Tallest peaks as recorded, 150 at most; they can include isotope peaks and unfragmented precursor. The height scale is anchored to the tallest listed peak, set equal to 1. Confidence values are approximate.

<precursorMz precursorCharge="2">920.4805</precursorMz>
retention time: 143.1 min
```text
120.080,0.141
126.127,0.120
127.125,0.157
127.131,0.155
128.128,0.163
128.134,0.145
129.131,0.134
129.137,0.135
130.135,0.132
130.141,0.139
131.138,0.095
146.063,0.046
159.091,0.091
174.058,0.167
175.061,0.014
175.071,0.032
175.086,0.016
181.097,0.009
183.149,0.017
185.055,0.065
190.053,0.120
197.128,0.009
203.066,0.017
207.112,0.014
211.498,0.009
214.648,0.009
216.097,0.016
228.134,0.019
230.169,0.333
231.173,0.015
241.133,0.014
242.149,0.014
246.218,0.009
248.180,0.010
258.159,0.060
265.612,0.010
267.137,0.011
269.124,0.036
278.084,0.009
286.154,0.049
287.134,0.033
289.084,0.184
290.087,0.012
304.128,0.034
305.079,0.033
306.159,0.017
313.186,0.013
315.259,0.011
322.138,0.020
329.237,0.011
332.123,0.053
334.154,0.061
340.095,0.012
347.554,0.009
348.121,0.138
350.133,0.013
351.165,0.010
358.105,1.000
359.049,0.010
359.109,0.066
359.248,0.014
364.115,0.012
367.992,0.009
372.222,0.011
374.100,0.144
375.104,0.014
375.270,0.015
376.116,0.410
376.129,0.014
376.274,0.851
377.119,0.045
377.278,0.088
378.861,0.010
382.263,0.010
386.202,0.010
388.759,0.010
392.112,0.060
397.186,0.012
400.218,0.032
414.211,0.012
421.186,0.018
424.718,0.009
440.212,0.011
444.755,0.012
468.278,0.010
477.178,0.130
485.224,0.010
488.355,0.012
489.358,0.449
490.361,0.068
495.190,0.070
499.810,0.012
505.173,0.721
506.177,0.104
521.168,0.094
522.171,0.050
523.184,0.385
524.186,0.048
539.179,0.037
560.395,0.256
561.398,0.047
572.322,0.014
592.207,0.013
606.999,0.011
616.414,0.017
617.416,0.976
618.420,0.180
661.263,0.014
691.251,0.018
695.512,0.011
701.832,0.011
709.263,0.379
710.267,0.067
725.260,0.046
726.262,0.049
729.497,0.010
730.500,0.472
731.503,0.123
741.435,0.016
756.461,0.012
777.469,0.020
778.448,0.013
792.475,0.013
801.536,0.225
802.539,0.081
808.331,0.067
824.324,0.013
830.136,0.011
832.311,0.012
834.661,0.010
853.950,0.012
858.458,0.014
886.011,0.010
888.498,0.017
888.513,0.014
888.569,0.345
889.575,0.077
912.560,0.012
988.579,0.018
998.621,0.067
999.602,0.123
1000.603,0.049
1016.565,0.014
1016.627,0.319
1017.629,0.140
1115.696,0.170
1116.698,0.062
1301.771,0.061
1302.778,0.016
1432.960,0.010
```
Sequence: [Acetyl]-M[Oxidation]DSFWVQSAIGAIK[TMT6plex]
Confidence: 0.90
Lower-ranked matches: [Acetyl]-MDSFW[Oxidation]VQSAIGAIK[TMT6plex], probability 0.05
The peaks do not settle the modification site.
Modifications: acetylation on the N-terminus, oxidation on M1 and a TMT 6/10/11-plex tag on K14 | Elemental formula: C81[13C]4H131N18[15N]O24S | Calculated monoisotopic mass: 1838.9440 Da | Mass error: +1.3 ppm | Measured neutral mass: 1838.946 Da | Residues the ladder does not order: none
Marked peaks (first sequence):
  376.27 y1 +K[TMT6plex]
  489.36 y2 +I
  560.40 y3 +A
  617.42 y4 +G
  730.50 y5 +I
  801.54 y6 +A
  888.57 y7 +S
  1016.63 y8 +Q
  1115.70 y9 +V
  1301.77 y10 +W
  190.05 b1 +[Acetyl]-M[Oxidation]
  305.08 b2 +D
  392.11 b3 +S
  539.18 b4 +F
  725.26 b5 +W
  824.32 b6 +V
  359.25 y1-NH3
  998.62 y8-H2O
  999.60 y8-NH3
  499.81 y8-H2O²⁺
  374.10 b3-H2O
  521.17 b4-H2O
  661.26 b5-CH4SO
  364.12 a3
  175.07 internal DS-CO
  185.06 internal DS-H2O
  203.07 internal DS
  216.10 internal QS
  228.13 internal VQ
  242.15 internal AIG
  258.16 internal WV-CO
  269.12 internal QSA-H2O
  286.15 internal WV
  287.13 internal QSA
  306.16 internal FW-CO
  313.19 internal AIGA
  332.12 internal DSF-H2O
  334.15 internal FW
  350.13 internal DSF
  386.20 internal VQSA
  400.22 internal QSAI
  414.21 internal WVQ
  421.19 internal SFW
  120.08 immonium F
  159.09 immonium W
  230.17 cleaved tag
  126.13 reporter
  127.13 reporter
  127.13 reporter
  128.13 reporter
  128.13 reporter
  129.13 reporter
  129.14 reporter
  130.14 reporter
  130.14 reporter
  131.14 reporter
  231.17 cleaved tag+i
  375.10 b3-H2O+i
  377.28 y1+i
  490.36 y2+i
  522.17 b4-H2O+i
  561.40 y3+i
  618.42 y4+i
  731.50 y5+i
  802.54 y6+i
  889.58 y7+i
  1000.60 y8-NH3+i
  1017.63 y8+i
  1116.70 y9+i
  1302.78 y10+i

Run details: Species sampled: Drosophila melanogaster. Experimental condition: run type: fraction series; strain: w1118; material: thorax (skeletal muscle), male; mixed conditions: age 1 week and 8 weeks; fraction: 3. The digestion used trypsin. Instrument: Orbitrap Fusion, HCD.